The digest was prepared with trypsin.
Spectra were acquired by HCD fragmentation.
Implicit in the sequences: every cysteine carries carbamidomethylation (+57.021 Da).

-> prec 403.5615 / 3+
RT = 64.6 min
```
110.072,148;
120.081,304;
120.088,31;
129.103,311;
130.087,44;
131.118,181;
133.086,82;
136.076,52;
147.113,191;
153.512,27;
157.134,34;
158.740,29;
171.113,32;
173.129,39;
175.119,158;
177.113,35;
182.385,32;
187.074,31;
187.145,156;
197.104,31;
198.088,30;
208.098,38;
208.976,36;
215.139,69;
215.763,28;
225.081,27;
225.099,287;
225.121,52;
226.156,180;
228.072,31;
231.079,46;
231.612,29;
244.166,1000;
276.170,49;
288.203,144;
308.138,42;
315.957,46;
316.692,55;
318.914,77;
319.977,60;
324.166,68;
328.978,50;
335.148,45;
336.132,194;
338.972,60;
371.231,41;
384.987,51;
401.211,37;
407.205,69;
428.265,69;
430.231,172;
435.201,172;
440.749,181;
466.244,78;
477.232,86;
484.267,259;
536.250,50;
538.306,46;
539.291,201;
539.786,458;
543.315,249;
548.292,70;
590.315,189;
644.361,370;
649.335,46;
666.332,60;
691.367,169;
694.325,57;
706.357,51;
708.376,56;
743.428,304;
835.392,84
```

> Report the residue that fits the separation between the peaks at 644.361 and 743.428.
The distance between the peaks is 99.067, which fits the residue mass of valine (V), 99.068.

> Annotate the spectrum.
110.072 H immonium; 129.103 y1-H2O+; 130.087 y1-NH3+; 147.113 y1+; 171.113 internal LG; 187.074 internal GE; 187.145 internal TL-CO; 197.104 internal SH-CO; 215.139 internal TL; 225.099 internal SH; 225.121 b2-NH3+; 226.156 y2-H2O+; 244.166 y2+; 324.166 internal SHV; 371.231 internal VTLG; 430.231 y4+; 440.749 y8++; 466.244 b4+; 484.267 y9++; 539.291 y10-H2O++; 539.786 y10-NH3++; 543.315 y5+; 548.292 y10++; 644.361 y6+; 649.335 b6-NH3+; 743.428 y7+

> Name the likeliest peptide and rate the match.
{"LQSHVTLGEPK": "99%"}